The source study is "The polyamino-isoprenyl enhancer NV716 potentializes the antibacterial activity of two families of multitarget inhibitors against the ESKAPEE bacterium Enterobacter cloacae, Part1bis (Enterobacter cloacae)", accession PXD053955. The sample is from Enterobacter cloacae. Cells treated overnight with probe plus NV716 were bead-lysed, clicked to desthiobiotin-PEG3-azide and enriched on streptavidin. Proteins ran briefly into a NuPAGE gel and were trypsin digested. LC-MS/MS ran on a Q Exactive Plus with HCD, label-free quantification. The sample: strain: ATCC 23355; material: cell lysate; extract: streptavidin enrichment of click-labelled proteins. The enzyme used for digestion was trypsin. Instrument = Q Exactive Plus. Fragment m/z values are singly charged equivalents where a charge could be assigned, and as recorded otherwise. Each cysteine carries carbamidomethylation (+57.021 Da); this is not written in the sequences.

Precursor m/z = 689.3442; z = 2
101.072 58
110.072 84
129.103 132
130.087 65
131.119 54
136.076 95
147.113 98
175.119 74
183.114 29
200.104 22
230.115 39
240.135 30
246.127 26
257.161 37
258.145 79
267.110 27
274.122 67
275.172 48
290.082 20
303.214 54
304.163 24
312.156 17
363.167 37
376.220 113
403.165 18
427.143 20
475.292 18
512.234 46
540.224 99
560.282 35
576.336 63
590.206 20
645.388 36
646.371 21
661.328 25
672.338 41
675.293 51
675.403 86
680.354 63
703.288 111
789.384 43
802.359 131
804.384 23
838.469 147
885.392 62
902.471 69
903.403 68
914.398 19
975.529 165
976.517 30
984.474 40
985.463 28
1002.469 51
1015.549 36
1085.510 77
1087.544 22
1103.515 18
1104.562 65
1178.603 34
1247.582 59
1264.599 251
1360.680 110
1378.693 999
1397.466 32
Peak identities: 147.113 [y1]; 275.172 [y2]; 376.220 [y3]; 475.292 [y4]; 576.336 [y5]; 675.403 [y6]; 838.469 [y7]; 975.529 [y8]; 1104.562 [y9]; 1264.599 [y10]; 274.122 [b2]; 403.165 [b3]; 540.224 [b4]; 703.288 [b5]; 802.359 [b6]; 903.403 [b7]; 1002.469 [b8]; 1103.515 [b9]; 129.103 [y1-H2O]; 130.087 [y1-NH3]; 257.161 [y2-H2O]; 258.145 [y2-NH3]; 1087.544 [y9-NH3]; 1247.582 [y10-NH3]; 885.392 [b7-H2O]; 1085.510 [b9-H2O]; 246.127 [a2]; 675.293 [a5]; 230.115 [internal-TQ]; 267.110 [internal-EH]; 290.082 [internal-CE]; 427.143 [internal-CEH]; 590.206 [internal-CEHY]; 101.072 [imm. Q]; 110.072 [imm. H]; 136.076 [imm. Y]
Likeliest peptide: ICEHYVTVTQK - very high, 99%
PTMs: only the fixed ones
Molecular formula: C60H96N16O19S
Mass error: -1.4 ppm
Explained intensity: 56%
Bonds covered: 10 of 10
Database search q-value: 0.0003
Precursor neutral mass: 1376.674 Da